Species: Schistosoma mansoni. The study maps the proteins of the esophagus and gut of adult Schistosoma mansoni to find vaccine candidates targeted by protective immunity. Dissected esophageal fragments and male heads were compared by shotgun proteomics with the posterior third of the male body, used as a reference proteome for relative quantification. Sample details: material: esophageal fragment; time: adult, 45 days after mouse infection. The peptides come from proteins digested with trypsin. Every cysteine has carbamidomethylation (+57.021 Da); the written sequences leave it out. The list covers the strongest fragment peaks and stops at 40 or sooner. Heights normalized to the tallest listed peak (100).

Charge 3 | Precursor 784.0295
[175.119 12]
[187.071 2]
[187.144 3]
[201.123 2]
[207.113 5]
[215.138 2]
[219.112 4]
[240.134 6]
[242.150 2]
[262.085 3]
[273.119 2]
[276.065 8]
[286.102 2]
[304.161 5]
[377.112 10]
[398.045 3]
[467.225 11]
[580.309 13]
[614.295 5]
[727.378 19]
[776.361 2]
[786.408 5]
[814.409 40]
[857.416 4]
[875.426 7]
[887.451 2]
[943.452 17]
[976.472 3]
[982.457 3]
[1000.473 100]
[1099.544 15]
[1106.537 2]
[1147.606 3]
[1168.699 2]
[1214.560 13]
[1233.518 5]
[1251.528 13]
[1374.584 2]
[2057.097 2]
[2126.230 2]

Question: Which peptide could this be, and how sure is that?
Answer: EKTLCGSVTCDVGESFLYER, 99%

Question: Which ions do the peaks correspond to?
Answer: 175.119 = y1, 187.071 = int. GE, 187.144 = int. TL-CO, 201.123 = int. VT, 215.138 = int. TL, 240.134 = b2-H2O, 262.085 = int. TC, 276.065 = int. CD, 304.161 = y2, 377.112 = int. TCD, 467.225 = y3, 580.309 = y4, 614.295 = b5-H2O, 727.378 = y5, 776.361 = b7, 814.409 = y6, 857.416 = b8-H2O, 875.426 = b8, 943.452 = y7, 976.472 = b9, 982.457 = y8-H2O, 1000.473 = y8, 1099.544 = y9, 1214.560 = y10, 1233.518 = b11-H2O, 1251.528 = b11

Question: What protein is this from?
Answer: Uncharacterized protein (A0A5K4F434), residues 21 to 40.

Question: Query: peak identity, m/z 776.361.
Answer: m/z 776.361 is due to b7, that is, the first 7 residues (EKTLCGS), charge 1+.